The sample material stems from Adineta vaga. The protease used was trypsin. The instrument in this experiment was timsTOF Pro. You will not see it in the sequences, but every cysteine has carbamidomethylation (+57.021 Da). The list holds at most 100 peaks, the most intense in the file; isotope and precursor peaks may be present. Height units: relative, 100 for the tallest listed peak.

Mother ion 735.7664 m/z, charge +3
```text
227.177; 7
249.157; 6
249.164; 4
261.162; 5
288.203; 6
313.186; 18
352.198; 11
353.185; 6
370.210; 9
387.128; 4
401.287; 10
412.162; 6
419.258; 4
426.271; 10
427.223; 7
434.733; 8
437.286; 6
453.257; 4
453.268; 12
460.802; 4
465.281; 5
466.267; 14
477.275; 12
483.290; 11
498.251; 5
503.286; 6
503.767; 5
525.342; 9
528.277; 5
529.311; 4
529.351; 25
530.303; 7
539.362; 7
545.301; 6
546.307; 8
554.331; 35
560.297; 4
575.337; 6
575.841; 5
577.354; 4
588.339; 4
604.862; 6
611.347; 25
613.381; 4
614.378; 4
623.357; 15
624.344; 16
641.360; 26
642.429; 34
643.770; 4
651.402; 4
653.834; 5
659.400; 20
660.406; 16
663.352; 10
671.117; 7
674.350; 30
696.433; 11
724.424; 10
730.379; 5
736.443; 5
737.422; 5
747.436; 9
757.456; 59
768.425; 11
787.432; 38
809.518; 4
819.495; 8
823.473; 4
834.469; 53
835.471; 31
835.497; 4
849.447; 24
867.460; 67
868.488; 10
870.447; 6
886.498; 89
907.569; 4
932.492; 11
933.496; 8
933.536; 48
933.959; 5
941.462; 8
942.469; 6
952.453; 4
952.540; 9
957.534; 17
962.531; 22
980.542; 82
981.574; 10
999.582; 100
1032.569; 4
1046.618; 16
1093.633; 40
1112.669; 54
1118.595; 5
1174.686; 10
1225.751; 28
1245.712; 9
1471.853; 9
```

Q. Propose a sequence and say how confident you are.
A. QQIIASPEIIIIEDLQILR (high)

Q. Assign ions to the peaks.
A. 227.177 int(II), 288.203 y2, 352.198 b3-H2O, 353.185 b3-NH3, 370.210 b3, 401.287 y3, 426.271 int(QIIA), 453.268 int(PEII), 465.281 b4-H2O, 466.267 b4-NH3, 483.290 b4, 529.351 y4, 554.331 b5, 604.862 y10-NH3++, 613.381 y10++, 623.357 b6-H2O, 641.360 b6, 642.429 y5, 757.456 y6, 849.447 b8-H2O, 867.460 b8, 868.488 y7-H2O, 886.498 y7, 952.540 a9, 962.531 b9-H2O, 980.542 b9, 981.574 y8-H2O, 999.582 y8, 1093.633 b10, 1112.669 y9, 1225.751 y10

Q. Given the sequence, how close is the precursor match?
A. Compared with the calculated m/z (735.7666), the error amounts to -0.3 ppm.